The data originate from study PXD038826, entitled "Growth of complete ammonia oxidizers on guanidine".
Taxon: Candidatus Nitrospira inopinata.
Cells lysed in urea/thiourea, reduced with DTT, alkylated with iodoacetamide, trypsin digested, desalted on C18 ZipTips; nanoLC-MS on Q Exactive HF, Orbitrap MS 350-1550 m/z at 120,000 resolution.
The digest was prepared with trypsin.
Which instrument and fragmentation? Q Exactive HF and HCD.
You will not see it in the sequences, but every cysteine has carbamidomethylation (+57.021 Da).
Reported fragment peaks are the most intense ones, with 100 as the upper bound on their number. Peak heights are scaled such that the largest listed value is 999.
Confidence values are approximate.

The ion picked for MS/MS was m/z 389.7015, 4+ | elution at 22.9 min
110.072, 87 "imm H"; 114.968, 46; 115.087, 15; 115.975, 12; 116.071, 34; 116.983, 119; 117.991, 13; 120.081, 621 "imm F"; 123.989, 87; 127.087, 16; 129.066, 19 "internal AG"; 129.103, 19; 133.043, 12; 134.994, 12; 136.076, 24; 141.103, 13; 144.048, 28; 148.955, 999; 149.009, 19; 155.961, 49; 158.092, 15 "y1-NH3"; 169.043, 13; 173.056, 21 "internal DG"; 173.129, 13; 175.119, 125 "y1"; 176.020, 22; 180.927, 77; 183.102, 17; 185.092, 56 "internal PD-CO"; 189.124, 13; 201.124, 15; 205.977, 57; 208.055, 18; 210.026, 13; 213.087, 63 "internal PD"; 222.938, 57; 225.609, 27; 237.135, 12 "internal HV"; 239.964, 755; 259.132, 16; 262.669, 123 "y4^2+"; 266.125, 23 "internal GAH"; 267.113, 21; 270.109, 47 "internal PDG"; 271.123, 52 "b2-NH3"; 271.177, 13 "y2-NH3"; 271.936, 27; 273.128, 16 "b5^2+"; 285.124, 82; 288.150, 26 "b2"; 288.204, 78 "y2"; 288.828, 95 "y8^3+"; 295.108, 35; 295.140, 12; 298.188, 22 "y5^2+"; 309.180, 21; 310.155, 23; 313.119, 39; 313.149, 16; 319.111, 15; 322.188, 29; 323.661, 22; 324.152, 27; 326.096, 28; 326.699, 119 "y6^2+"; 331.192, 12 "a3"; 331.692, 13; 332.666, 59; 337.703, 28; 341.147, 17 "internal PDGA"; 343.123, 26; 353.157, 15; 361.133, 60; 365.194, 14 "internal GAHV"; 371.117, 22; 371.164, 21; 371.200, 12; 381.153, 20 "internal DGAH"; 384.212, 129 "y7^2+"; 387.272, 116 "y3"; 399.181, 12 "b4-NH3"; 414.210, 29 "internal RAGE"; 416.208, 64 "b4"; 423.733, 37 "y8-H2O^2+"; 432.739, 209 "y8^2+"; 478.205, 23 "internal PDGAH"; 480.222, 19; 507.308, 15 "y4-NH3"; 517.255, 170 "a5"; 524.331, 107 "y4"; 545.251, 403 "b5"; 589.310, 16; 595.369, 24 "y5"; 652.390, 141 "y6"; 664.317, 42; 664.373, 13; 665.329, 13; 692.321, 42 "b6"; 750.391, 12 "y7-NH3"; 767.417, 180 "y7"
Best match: MRAGEFPDGAHVLR [0.99]
Modified residues: none
Chemical formula: C67H106N22O19S
Calculated monoisotopic mass: 1554.7725 Da
Precursor mass error: +2.8 ppm
Share of listed intensity explained: 50%
Source protein: Glutamine--tRNA ligase (glnS, A0A0S4KQM0)
Position in protein: 164-177
Observed mass: 1554.777 Da